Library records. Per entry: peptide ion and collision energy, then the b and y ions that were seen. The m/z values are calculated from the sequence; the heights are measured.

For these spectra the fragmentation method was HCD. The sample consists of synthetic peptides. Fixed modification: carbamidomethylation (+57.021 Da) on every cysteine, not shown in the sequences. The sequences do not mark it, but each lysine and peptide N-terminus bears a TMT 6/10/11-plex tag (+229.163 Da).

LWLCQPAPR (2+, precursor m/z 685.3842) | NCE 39
175.119 282 y1
272.172 394 y2
343.209 40 y3
343.254 999 b1
440.262 464 y4
529.334 555 b2
568.320 131 y5
642.418 626 b3
728.351 303 y6
802.448 353 b4
841.435 394 y7
930.507 565 b5
1027.514 888 y8
1098.597 182 b7

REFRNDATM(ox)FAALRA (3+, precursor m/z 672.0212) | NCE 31
246.156 10 y2
359.240 10 y3
386.271 60 b1
409.745 90 b4 2+
430.277 20 y4
466.767 60 b5 2+
501.314 30 y5
515.314 110 b2
524.280 999 b6 2+
559.799 70 b7 2+
610.323 30 b8 2+
683.840 30 b9 2+
750.375 80 y13 2+
792.893 40 b11 2+
795.418 10 y7
814.896 40 y14 2+
828.412 70 b12 2+
884.954 30 b13 2+
896.466 30 y8
967.503 100 y9

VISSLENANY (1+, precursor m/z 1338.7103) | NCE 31
296.124 30 y2
329.239 619 b1
442.323 599 b2
481.204 20 y4
529.355 460 b3
616.387 789 b4
729.471 579 b5
858.513 999 b6
972.556 969 b7
1010.479 20 y9
1043.593 589 b8
1157.636 390 b9

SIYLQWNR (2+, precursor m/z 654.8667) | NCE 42
175.119 779 y1
289.162 140 y2
317.202 749 b1
430.286 739 b2
475.241 150 y3
593.350 999 b3
603.300 90 y4
706.434 500 b4
716.384 110 y5
834.492 310 b5
879.447 140 y6
992.531 100 y7
1020.572 10 b6

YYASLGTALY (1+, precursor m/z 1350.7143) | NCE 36
295.165 10 y2
393.234 769 b1
556.297 789 b2
627.334 779 b3
714.366 999 b4
827.450 260 b5
884.472 440 b6
985.519 310 b7
1056.556 130 b8
1169.640 30 b9

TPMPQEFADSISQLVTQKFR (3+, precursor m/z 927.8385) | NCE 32
175.119 111 y1
331.218 999 b1
559.311 500 b3
668.401 111 y9 2+
768.459 444 y11 2+
784.422 111 b5
861.491 55 y13 2+
908.552 222 y5
935.025 111 y14 2+
999.547 111 y15 2+
1007.620 166 y6
1112.102 444 y17 2+
1120.704 55 y7
1226.149 444 y19 2+
1246.598 111 b9
1304.198 55 b19 2+
1335.795 111 y9

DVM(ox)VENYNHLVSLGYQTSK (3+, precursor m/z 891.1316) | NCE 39
345.197 430 b1
376.276 999 y1
444.266 270 b2
463.308 589 y2
564.355 669 y3
591.301 410 b3
606.345 80 y9 2+
674.314 749 b9 2+
690.369 350 b4
692.414 390 y4
730.856 180 b10 2+
819.412 260 b5
855.477 210 y5
912.499 849 y6
933.455 350 b6
1025.583 240 y7
1096.518 200 b7
1112.615 619 y8
1210.561 559 b8
1211.683 450 y9
1324.767 130 y10

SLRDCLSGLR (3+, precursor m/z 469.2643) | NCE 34
175.119 849 y1
288.203 40 y2
293.697 160 b3 2+
317.202 90 b1
351.211 490 b4 2+
430.286 160 b2
431.226 130 b5 2+
432.257 869 y4
487.768 70 b6 2+
488.753 40 y8 2+
531.284 140 b7 2+
559.795 999 b8 2+
616.337 609 b9 2+
701.414 50 b4
705.371 240 y6
820.398 120 y7
1118.583 50 b8